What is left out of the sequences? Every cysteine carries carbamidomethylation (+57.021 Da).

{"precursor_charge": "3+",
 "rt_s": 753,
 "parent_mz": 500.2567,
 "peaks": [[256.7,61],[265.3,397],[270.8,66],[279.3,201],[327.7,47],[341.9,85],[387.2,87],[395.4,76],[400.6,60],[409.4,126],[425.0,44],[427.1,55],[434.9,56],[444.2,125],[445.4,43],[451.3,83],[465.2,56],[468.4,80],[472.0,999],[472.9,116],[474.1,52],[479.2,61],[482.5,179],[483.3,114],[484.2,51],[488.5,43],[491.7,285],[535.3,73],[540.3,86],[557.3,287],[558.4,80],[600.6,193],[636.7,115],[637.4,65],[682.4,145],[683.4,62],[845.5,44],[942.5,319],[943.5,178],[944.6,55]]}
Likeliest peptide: SKNNIPYFETSAK
Estimated probability: 90%
Mods: none
Calculated monoisotopic mass: 1497.7464 Da
Protein: Ras-related protein Rab-7a (RAB7A, P51149)
Peptide ends: one end was not made by the enzyme
Fragment ions:
| m/z | ion |
|---|---|
| 472.0 | y8++ |
| 942.5 | y8 |
| 557.3 | b5 |
| 279.3 | b5++ |
| 943.5 | y8 iso1 |
| 682.4 | y6 |
| 409.4 | b7++ |
| 444.2 | b4 |
| 540.3 | b5-NH3 |
| 341.9 | y6++ |
| 558.4 | b5 iso1 |
| 535.3 | y5 |
| 637.4 | b6-NH3 |
| 683.4 | y6 iso1 |
| 427.1 | b4-NH3 |
| 327.7 | b6++ |
| 845.5 | y7 |
| 445.4 | b4 iso1 |

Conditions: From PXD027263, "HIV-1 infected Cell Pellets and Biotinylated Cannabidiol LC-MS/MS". Sample organism: Homo sapiens. Experimental condition: strain: U1 (HIV-1 infected promonocytic cell line); material: cell lysate, PMA-differentiated monocyte-derived macrophages; treatment: biotinylated cannabidiol bait; extract: streptavidin pull-down, low salt wash (TNE50 + 0.1% NP40). Proteins were subjected to digestion with trypsin. Setup: Orbitrap Fusion, CID. Fragments were measured at unit resolution, so match them within 0.5 m/z.